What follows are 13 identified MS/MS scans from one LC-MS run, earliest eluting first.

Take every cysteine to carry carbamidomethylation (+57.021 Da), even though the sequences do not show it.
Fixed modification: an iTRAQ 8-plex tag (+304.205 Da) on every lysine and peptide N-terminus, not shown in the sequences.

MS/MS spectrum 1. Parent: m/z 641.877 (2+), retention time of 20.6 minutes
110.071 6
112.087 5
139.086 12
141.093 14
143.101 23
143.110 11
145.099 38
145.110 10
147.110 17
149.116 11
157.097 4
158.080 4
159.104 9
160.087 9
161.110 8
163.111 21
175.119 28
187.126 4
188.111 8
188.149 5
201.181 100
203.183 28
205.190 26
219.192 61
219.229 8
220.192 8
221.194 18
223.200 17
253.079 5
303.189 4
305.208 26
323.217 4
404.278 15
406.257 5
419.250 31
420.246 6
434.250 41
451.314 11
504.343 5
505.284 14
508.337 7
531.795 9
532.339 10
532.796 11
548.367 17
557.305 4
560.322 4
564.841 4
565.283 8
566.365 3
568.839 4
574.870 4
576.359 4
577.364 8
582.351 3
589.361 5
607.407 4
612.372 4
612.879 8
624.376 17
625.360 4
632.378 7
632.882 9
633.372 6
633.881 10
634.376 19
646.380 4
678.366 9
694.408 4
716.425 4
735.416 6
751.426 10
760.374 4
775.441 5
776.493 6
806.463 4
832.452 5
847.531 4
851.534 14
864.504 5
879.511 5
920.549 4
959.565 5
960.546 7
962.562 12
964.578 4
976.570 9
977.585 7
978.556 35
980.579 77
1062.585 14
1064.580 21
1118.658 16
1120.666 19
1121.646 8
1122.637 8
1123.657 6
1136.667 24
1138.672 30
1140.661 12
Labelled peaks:
y1 451.314
y2 508.337
y4 694.408
y5 751.426
y6 864.504
b1 419.250
b2 532.339
b3 589.361
b4 646.380
b5 775.441
b6 832.452
a2 504.343
p-H2O^2+ 632.882
p-NH3^2+ 633.372
Proposed peptides:
  NLGGEGK (fairly high, 90%)
Calculated mass: 1281.7502 Da
Intensity explained: 9%
Residues the ladder does not order: none

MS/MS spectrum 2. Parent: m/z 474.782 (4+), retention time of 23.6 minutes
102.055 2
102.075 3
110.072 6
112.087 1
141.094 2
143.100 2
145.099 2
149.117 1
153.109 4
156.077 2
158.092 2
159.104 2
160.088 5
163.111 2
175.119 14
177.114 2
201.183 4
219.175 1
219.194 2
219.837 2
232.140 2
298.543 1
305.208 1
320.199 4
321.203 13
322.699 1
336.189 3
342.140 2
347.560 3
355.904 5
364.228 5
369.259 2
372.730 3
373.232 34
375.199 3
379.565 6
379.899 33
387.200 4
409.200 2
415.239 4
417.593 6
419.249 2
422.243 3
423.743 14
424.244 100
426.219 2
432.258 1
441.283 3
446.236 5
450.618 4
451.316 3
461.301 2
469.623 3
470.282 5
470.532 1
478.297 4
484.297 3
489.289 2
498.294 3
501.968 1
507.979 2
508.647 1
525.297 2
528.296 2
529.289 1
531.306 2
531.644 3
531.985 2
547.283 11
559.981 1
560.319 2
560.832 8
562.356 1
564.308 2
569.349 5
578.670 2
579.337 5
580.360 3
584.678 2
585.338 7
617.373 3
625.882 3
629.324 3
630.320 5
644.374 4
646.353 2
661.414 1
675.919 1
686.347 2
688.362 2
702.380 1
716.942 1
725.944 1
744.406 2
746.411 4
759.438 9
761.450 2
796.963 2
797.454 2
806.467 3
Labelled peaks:
y1 175.119
y3 375.199
y4 446.236
y5 547.283
y6 646.353
y7 759.438
y10^3+ 387.200
b1^2+ 369.259
b2^3+ 298.543
b4^2+ 569.349
b4^3+ 379.899
b5^2+ 625.882
b5^3+ 417.593
b6^3+ 450.618
b7^2+ 725.944
b7^3+ 484.297
b8^3+ 507.979
y1-NH3 158.092
y6-NH3 629.324
b4-NH3^2+ 560.832
b5-NH3^2+ 617.373
b7-H2O^2+ 716.942
p-H2O^4+ 470.282
p-NH3^4+ 470.532
imm(E) 102.055
imm(R-NH3) 112.087
Proposed peptides:
  KREDLVTAAER (high, 99%)
Calculated mass: 1895.1050 Da
Intensity explained: 28%
Residues the ladder does not order: E3-D4, A9-E10

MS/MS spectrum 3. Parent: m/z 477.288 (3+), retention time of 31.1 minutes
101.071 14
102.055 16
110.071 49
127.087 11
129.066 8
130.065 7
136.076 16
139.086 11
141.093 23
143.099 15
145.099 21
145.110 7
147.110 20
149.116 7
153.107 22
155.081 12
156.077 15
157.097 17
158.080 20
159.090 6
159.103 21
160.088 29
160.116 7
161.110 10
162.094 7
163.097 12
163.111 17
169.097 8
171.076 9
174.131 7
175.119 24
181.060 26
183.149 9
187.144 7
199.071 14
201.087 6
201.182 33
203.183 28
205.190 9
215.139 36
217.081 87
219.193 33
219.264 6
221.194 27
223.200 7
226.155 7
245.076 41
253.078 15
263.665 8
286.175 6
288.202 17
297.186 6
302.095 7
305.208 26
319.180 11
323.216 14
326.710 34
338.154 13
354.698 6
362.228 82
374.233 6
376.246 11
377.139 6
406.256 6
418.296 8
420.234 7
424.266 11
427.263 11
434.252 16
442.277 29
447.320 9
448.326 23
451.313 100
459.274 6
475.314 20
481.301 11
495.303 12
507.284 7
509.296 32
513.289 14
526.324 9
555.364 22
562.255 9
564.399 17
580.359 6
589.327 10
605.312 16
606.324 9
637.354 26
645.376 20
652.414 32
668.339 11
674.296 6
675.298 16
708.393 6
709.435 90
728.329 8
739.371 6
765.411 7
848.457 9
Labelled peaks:
y1 451.313
y2 564.399
b1 362.228
b2 509.296
b3 637.354
b4 708.393
b5 765.411
a2 481.301
imm(Q) 101.071
whole tag 305.208
Proposed peptides:
  GFQAGTLK (high, 99%)
Calculated mass: 1428.8550 Da
Intensity explained: 18%
Residues the ladder does not order: none

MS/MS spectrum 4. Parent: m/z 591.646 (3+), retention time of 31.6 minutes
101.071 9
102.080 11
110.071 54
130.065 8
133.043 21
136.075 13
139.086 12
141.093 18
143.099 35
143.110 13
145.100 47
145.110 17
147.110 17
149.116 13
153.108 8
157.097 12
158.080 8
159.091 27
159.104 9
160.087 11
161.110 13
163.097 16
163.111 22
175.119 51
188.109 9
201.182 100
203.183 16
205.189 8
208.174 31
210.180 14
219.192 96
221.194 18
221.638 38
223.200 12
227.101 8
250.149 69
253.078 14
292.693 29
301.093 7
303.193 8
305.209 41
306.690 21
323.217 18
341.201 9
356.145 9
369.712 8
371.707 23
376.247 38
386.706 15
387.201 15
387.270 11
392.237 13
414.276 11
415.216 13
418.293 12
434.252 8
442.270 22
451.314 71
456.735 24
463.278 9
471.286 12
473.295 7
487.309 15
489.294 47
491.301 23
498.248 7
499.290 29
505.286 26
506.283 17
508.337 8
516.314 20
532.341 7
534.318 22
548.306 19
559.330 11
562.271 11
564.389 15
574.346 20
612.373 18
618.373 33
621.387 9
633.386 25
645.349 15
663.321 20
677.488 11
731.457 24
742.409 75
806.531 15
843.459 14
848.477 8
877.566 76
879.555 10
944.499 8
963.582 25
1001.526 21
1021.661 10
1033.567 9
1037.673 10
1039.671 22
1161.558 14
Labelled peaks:
y1 175.119
y3 387.270
y4 516.314
y5 645.349
y6 742.409
y6^2+ 371.707
y7 843.459
y8 944.499
y9 1001.526
y10 1161.558
b1 442.270
b1^2+ 221.638
b2 499.290
b2^2+ 250.149
b3 612.373
b3^2+ 306.690
b4^2+ 386.706
b5^2+ 415.216
b6-H2O^2+ 456.735
a1 414.276
internal PEE 356.145
imm(H) 110.071
imm(C(cam)) 133.043
whole tag 305.209
Proposed peptides:
  HGLCGTTPEELVR (high, 99%)
Calculated mass: 1771.9194 Da
Intensity explained: 30%
Residues the ladder does not order: L11-V12

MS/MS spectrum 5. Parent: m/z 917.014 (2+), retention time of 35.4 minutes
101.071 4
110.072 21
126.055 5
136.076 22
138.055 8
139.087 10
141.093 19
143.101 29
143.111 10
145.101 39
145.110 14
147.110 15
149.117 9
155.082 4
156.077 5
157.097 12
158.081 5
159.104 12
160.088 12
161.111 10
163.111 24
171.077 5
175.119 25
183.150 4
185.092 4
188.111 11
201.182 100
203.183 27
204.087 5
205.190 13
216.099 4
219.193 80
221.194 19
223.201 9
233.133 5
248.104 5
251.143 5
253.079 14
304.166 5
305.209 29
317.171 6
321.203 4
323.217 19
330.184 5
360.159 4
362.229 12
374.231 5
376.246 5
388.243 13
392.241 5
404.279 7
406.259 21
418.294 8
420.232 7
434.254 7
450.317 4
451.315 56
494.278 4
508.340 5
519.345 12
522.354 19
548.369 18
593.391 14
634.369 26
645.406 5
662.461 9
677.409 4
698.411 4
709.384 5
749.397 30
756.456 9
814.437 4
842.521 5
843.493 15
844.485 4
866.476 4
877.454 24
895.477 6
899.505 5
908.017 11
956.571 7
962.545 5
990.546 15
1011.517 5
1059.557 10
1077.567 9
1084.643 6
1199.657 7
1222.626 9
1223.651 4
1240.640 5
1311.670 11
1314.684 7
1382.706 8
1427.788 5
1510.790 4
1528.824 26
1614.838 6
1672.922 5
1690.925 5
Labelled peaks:
y1 451.315
y2 522.354
y3 593.391
y4 756.456
y5 843.493
y6 956.571
y7 1084.643
y8 1199.657
y9 1314.684
y10 1427.788
b1 406.259
b2 519.345
b3 634.369
b4 749.397
b5 877.454
b6 990.546
b7 1077.567
b8 1240.640
b9 1311.670
b10 1382.706
b7-H2O 1059.557
b8-H2O 1222.626
a6 962.545
p-H2O^2+ 908.017
imm(Q) 101.071
imm(Y) 136.076
whole tag 305.209
Proposed peptides:
  TLDDQLSYAAK (high, 99%)
Calculated mass: 1832.0141 Da
Intensity explained: 32%
Residues the ladder does not order: none

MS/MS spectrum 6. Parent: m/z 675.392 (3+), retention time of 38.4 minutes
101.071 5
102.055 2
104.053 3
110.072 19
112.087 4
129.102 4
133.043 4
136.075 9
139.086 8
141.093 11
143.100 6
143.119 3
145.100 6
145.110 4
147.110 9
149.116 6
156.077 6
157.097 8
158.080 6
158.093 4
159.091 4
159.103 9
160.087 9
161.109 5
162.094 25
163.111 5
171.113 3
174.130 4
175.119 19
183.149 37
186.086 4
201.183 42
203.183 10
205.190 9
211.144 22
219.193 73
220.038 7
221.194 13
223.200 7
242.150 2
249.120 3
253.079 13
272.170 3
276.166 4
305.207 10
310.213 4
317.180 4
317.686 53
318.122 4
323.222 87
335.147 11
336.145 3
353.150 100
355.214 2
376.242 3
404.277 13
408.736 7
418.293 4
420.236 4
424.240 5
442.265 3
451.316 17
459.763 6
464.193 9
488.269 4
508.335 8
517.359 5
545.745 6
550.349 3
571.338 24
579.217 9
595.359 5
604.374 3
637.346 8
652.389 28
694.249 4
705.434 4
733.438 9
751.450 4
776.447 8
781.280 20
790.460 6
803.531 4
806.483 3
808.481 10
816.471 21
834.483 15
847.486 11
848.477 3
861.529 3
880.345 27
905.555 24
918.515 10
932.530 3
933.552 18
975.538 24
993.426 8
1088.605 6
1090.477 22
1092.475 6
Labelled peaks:
y1 451.316
y2 508.335
y3 595.359
y4 652.389
y5 751.450
y6 808.481
b1 404.277
b2 517.359
b5 776.447
b6 847.486
b7 918.515
b8 975.538
b9 1088.605
y5-H2O 733.438
y6-H2O 790.460
y7-H2O^2+ 459.763
imm(Q) 101.071
Proposed peptides:
  VLSGDAAGLQGVGSGK (fairly high, 90%)
Calculated mass: 2023.1523 Da
Intensity explained: 15%
Residues the ladder does not order: S3-D5

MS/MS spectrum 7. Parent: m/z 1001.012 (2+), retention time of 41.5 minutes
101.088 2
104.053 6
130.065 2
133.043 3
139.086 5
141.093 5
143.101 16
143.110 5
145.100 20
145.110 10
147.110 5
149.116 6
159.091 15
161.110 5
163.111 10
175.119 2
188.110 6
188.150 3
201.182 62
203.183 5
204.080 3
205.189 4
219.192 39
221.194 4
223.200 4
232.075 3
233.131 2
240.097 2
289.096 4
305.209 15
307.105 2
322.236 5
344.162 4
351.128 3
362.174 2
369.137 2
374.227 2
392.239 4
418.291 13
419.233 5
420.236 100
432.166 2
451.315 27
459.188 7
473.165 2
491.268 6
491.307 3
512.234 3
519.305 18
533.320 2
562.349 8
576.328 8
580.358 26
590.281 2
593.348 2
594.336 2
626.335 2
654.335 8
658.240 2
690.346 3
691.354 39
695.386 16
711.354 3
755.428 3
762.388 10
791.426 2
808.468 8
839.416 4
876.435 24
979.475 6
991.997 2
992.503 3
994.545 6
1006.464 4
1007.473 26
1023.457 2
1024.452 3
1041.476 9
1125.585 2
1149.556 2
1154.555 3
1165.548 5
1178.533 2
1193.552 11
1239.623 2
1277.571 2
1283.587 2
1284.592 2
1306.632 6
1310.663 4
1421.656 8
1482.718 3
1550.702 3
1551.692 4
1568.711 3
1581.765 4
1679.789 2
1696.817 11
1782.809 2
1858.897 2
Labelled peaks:
y1 451.315
y2 580.358
y3 695.386
y4 808.468
y5 994.545
y6 1125.585
y7 1239.623
y8 1310.663
y10 1482.718
y11 1581.765
b1 420.236
b2 519.305
b3 576.328
b4 691.354
b5 762.388
b6 876.435
b7 1007.473
b8 1193.552
b9 1306.632
b10 1421.656
b11 1550.702
y2-H2O 562.349
a1 392.239
a2 491.307
a7 979.475
a8 1165.548
p-H2O^2+ 991.997
p-NH3^2+ 992.503
internal NMW 432.166
imm(M) 104.053
imm(W) 159.091
whole tag 305.209
b11 M+1 1551.692
Proposed peptides:
  DVGDANMWIDEK (high, 99%)
Calculated mass: 2000.0135 Da
Intensity explained: 53%
Residues the ladder does not order: none

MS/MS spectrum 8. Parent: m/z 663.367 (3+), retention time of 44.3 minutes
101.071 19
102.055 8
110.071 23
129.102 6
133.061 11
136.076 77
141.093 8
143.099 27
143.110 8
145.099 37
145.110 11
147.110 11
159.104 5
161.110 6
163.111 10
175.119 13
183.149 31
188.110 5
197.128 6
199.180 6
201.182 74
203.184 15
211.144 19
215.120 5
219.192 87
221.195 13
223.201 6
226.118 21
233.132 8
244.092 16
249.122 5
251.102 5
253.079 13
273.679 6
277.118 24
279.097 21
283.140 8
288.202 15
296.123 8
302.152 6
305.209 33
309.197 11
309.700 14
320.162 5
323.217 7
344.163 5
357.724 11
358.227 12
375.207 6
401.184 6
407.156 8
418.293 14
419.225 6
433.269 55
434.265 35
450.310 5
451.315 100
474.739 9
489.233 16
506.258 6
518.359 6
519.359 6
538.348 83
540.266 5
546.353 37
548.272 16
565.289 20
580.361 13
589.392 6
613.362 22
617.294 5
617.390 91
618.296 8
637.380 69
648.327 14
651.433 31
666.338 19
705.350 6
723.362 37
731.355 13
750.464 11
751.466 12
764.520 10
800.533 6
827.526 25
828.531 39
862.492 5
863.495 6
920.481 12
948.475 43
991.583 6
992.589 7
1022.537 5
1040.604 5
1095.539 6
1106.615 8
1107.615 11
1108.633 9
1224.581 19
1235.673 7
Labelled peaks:
y1 451.315
y2 538.348
y3 651.433
y4 764.520
b2 565.289
b3 666.338
b4 723.362
b6 948.475
b7 1095.539
b8 1224.581
b3-H2O 648.327
b4-H2O 705.350
a6 920.481
internal GPQ 283.140
imm(Q) 101.071
imm(E) 102.055
whole tag 305.209
Proposed peptides:
  EMTGPQFELISK (high, 99%)
Calculated mass: 1987.0910 Da
Intensity explained: 26%
Residues the ladder does not order: E1-M2, P5-Q6

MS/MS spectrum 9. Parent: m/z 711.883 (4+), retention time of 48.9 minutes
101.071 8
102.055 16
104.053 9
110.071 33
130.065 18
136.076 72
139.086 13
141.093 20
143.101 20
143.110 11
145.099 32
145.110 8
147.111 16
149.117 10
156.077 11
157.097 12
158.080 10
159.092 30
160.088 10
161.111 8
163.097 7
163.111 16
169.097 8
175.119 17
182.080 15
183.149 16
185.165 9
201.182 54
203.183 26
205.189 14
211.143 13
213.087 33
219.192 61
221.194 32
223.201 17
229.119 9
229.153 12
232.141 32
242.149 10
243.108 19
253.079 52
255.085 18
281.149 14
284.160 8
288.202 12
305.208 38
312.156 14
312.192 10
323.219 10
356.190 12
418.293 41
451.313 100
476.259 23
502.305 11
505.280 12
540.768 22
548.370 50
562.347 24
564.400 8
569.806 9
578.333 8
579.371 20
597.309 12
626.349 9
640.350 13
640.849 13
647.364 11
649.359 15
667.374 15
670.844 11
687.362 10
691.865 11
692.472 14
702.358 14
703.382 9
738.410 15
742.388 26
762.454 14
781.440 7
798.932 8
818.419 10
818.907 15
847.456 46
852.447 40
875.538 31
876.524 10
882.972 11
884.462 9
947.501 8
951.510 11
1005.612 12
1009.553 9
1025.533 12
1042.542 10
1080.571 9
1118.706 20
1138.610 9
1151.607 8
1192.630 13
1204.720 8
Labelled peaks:
y1 451.313
y6 1009.553
y6^2+ 505.280
y7 1138.610
y7^2+ 569.806
y8^2+ 626.349
y9^2+ 691.865
y10^2+ 742.388
y11^2+ 798.932
y12^2+ 847.456
y13^2+ 882.972
y14^2+ 947.501
b4 667.374
b5 738.410
b6 852.447
b7 951.510
b8 1080.571
b9 1151.607
b4-H2O 649.359
internal PLT 312.192
imm(E) 102.055
imm(M) 104.053
Proposed peptides:
  FGGTANVEAPLTMIEGEESRK (high, 99%)
Calculated mass: 2843.4949 Da
Intensity explained: 22%
Residues the ladder does not order: F1-T4, G16-R20

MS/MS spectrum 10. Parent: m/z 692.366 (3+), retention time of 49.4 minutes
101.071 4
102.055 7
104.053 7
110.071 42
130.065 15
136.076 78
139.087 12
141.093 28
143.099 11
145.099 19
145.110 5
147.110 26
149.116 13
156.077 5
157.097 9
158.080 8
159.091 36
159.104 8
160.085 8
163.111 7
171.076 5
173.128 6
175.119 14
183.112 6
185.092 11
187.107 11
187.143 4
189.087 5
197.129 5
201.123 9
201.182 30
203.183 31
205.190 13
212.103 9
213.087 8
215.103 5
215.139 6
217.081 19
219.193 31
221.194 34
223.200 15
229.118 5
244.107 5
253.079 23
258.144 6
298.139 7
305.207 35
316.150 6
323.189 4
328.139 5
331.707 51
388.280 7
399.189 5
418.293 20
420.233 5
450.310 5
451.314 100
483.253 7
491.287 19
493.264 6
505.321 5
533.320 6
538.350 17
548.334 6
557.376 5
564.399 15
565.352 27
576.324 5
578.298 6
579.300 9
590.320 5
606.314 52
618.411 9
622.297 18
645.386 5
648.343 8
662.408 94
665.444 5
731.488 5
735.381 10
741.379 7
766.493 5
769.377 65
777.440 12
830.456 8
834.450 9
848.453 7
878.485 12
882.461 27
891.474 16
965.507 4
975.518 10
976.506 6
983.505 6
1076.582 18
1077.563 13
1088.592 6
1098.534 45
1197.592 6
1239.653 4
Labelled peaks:
y1 451.314
y2 565.352
y3 662.408
y3^2+ 331.707
y4 777.440
y5 878.485
y10^2+ 735.381
b1 491.287
b2 606.314
b3 769.377
b4 882.461
b5 983.505
b6 1098.534
b7 1197.592
y2-NH3 548.334
y3-NH3 645.386
y3-NH3^2+ 323.189
b5-H2O 965.507
a3 741.379
internal VT-CO 173.128
internal VT-H2O 183.112
internal DP-CO 185.092
internal DV-CO 187.107
internal IT-CO 187.143
internal VT 201.123
internal PN 212.103
internal DP 213.087
internal DV 215.103
internal IT 215.139
internal TD 217.081
internal TDV-H2O 298.139
internal TDV 316.150
imm(Y) 136.076
imm(W) 159.091
Proposed peptides:
  WDYITDVTDPNK (high, 99%)
Calculated mass: 2074.0832 Da
Intensity explained: 50%
Residues the ladder does not order: none

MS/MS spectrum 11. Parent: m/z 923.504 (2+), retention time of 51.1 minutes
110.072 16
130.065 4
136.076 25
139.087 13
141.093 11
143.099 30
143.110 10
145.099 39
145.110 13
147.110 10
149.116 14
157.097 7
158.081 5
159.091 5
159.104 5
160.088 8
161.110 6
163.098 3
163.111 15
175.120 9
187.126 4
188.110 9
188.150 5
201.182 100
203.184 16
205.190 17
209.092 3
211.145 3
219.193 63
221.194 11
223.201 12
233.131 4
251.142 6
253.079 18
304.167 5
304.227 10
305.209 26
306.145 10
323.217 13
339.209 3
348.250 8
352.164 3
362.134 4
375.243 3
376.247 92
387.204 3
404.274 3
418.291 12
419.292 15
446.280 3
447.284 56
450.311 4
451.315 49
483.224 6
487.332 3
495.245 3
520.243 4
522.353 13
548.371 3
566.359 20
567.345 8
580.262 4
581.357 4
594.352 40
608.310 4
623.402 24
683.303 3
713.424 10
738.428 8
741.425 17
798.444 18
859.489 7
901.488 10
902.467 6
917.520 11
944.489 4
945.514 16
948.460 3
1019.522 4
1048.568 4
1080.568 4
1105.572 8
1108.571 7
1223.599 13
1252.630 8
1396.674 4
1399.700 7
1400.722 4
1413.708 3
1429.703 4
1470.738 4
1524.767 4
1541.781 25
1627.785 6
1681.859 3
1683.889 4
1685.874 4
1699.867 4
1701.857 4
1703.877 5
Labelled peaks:
y1 451.315
y2 522.353
y3 623.402
y4 738.428
y5 901.488
y6 1048.568
y7 1105.572
y8 1252.630
y9 1399.700
y10 1470.738
b1 376.247
b2 447.284
b3 594.352
b4 741.425
b5 798.444
b6 945.514
b7 1108.571
b8 1223.599
a1 348.250
a2 419.292
a3 566.359
a4 713.424
a6 917.520
internal FFG 352.164
imm(Y) 136.076
whole tag 305.209
Proposed peptides:
  AAFFGFYDTAK (high, 99%)
Calculated mass: 1844.9922 Da
Intensity explained: 42%
Residues the ladder does not order: none

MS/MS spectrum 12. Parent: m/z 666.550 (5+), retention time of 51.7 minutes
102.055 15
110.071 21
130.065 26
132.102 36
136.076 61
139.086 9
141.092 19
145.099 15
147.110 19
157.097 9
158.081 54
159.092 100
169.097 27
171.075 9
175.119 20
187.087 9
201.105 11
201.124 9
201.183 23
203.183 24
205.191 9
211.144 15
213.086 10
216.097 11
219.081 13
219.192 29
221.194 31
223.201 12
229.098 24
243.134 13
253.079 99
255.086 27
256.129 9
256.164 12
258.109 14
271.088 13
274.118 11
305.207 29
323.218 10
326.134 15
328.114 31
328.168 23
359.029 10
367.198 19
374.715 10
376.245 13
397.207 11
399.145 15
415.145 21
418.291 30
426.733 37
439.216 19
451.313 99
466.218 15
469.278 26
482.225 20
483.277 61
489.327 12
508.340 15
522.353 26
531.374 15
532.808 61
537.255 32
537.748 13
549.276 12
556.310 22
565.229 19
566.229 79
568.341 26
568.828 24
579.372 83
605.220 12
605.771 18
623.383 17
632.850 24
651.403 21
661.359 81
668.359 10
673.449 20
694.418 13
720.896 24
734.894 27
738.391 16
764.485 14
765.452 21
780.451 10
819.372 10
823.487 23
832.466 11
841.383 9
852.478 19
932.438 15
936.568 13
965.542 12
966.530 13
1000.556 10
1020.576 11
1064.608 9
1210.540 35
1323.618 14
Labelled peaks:
y1 451.313
y2 522.353
y3 579.372
y4 765.452
y7 1020.576
b2 556.310
b6^2+ 426.733
b7 965.542
b7^2+ 483.277
b8 1064.608
b8^2+ 532.808
b10^2+ 632.850
b11^2+ 661.359
b12^2+ 734.894
y4-NH3^2+ 374.715
internal PAS 256.129
internal AEG 258.109
internal PDD 328.114
internal PMV 328.168
internal SPDD 415.145
imm(E) 102.055
imm(H) 110.071
imm(W) 159.092
Proposed peptides:
  NHPAAGLVAEGFPMVVSPDDPASWGAK (high, 99%)
Calculated mass: 3327.7172 Da
Intensity explained: 35%
Residues the ladder does not order: N1-H2, P3-G6, A9-E10, P13-D20, P21-S23

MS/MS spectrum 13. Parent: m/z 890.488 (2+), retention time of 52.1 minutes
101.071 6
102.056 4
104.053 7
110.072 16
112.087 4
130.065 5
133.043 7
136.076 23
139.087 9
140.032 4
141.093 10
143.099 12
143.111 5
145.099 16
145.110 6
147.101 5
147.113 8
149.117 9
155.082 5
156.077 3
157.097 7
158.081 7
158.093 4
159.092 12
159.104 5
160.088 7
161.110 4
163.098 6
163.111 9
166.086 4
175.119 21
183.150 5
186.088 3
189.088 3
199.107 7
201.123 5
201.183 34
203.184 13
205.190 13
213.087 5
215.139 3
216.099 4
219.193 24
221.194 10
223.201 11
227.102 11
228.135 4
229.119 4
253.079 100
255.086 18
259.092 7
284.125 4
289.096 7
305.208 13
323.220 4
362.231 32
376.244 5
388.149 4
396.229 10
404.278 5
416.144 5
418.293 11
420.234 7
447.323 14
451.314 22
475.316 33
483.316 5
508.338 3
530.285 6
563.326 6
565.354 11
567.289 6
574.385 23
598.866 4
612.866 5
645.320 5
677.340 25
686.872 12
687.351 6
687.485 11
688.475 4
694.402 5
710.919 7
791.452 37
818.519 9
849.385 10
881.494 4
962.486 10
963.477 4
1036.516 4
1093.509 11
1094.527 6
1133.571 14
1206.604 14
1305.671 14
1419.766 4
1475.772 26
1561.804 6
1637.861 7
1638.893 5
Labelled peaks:
y1 175.119
y6 677.340
y8 849.385
y9 962.486
y10 1093.509
y11 1206.604
y12 1305.671
b1 362.231
b2 475.316
b3 574.385
b5 818.519
y1-NH3 158.093
a2 447.323
p-H2O^2+ 881.494
internal GDNT 388.149
imm(M) 104.053
imm(R-NH3) 112.087
Proposed peptides:
  GIVIMIGDNTVMGR (high, 99%)
Calculated mass: 1778.9690 Da
Intensity explained: 23%
Residues the ladder does not order: G7-D8, N9-G13

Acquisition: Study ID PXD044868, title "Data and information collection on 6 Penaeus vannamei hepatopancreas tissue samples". The sample was sourced from Penaeus vannamei. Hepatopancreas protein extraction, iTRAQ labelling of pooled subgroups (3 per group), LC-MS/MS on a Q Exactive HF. Sample details: material: hepatopancreas; treatment: white spot syndrome virus infection; time: 12 h post infection. Protein digestion was performed with trypsin. Instrument = Q Exactive HF.